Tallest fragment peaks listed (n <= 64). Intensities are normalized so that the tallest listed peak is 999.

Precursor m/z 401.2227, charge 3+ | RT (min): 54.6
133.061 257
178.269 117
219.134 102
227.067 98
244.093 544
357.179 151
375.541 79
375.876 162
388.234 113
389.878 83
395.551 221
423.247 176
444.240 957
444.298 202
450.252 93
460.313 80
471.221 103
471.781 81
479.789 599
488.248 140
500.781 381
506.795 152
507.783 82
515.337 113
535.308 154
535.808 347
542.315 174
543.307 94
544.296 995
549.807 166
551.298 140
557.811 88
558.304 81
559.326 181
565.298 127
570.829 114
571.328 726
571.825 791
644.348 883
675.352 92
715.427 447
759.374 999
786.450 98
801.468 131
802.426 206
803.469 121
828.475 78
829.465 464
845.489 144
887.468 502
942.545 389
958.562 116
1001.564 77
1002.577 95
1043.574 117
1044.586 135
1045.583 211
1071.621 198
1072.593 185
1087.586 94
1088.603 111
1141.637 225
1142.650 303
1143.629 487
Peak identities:
mz,ion
219.134,y2 +SL
460.313,y4 +KL
845.489,y7 +NRD
423.247,y7²⁺
958.562,y8 +L
479.789,y8²⁺
444.298,z4
559.326,z5 +D
715.427,z6 +R
829.465,z7 +N
942.545,z8 +L
471.781,z8²⁺
535.808,z9²⁺ +Q
244.093,b2 +DQ
357.179,b3 +L
471.221,b4 +N
133.061,c1 +D
488.248,c4 +QLN
644.348,c5 +R
759.374,c6 +D
887.468,c7 +K
444.240,c7²⁺
500.781,c8²⁺ +L
1087.586,c9 +S
544.296,c9²⁺
535.308,y9-NH3²⁺
1071.621,z9+H
227.067,b2-NH3
395.551,parent-NH3³⁺
First choice: DQLNRDKLSL
Match confidence: 0.99
PTMs: none | Chemical formula: C50H88N16O18 | Explained intensity: 62% | Cleavages seen: 9 of 9 | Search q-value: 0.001 | Protein match: Centriolin (CNTRL, Q7Z7A1) | Protein's organism: Homo sapiens | Neutral mass: 1200.646 Da | Order taken from the database: none

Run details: Sampled organism(s): Homo sapiens. Experimental condition: clinical group: acute myeloid leukemia; extract: HLA-bound peptides (immunoprecipitation). Keep in mind that nobody digested this sample with a protease before measuring it. Fragmentation technique: EThcD.